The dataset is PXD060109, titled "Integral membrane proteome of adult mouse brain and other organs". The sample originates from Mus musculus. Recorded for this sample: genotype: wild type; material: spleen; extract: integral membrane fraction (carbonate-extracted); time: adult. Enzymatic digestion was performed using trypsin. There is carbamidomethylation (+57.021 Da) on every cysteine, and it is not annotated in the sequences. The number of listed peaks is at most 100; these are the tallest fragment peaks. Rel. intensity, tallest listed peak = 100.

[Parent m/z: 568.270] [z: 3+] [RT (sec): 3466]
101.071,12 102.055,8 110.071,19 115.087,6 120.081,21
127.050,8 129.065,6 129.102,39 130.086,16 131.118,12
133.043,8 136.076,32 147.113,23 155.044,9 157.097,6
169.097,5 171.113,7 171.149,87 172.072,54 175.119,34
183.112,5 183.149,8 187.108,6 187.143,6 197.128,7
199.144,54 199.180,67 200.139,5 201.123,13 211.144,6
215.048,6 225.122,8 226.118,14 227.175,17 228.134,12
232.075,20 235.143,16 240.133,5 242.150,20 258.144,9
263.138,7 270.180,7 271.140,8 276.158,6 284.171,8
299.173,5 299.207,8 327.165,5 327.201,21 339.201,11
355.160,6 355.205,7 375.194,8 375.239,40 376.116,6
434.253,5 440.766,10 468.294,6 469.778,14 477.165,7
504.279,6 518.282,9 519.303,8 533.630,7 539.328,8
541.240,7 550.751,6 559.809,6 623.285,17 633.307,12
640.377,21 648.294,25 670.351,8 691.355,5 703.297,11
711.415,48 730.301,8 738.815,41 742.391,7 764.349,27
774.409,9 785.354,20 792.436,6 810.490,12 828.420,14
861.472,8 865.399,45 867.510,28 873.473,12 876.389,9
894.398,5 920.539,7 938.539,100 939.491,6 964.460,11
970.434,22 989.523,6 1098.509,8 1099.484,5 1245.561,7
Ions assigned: 101.071 immonium Q, 102.055 immonium E, 110.071 immonium H, 120.081 immonium F, 133.043 immonium C(cam), 175.119 y1, 199.180 a2, 227.175 b2, 375.194 y3, 541.240 y10-NH3²⁺, 623.285 y11²⁺, 648.294 y6, 703.297 y12²⁺, 730.301 y13-NH3²⁺, 738.815 y13²⁺, 785.354 y7, 970.434 y9, 1245.561 y11
Leading candidate: LIACFQGQHGTDAER
ID confidence: very strong
Also possible: none in contention
Calculated mass: 1701.7893 Da
Share of listed intensity explained: 23%
Bond coverage: 8 of 14
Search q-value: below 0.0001
Protein's organism: Mus musculus
Order not shown by the fragments: F5-Q6, G7-Q8, G10-D12, A13-E14
Likely also present: VVAGVATALAHK, 2+, precursor 568.84. Ions: 147.113 y1, 199.144 b2, 270.180 b3, 284.171 y2, 327.201 b4, 468.294 y4, 539.328 y5, 640.377 y6, 711.415 y7, 867.510 y9, 938.539 y10